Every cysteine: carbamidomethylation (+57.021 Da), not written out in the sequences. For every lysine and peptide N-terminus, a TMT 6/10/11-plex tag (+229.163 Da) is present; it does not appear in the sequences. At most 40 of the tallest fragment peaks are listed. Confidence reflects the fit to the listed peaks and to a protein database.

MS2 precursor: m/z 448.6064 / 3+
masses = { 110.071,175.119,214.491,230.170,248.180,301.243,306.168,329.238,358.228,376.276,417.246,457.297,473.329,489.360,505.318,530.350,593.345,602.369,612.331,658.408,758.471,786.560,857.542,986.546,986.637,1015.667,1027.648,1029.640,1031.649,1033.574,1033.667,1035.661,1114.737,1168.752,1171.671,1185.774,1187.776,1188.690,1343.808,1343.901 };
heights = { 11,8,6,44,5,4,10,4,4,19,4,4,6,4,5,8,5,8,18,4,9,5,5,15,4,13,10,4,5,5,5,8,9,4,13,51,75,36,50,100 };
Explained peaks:
376.276,y1+
505.318,y2+
602.369,y3+
758.471,y4+
358.228,b1+
1343.808,p+
230.170,whole tag
Matches:
1. QLDRPEK (fairly confident)
Formula: C53[13C]8H104N14[15N]2O17 | Theoretical neutral mass: 1342.7974 Da | Share of listed intensity explained: 23% | Protein match: Chromodomain-helicase-DNA-binding protein 1 (CHD1, O14646) | Position in protein: 1430-1436 | Protein's organism: Homo sapiens

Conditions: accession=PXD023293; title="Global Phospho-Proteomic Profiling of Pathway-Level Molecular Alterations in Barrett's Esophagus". The sample analysed here came from Homo sapiens. For digestion, trypsin was used. Measured on Q Exactive HF-X. Peaks come from MaxQuant's processed lists, in which most multiply charged fragments are given as 1+.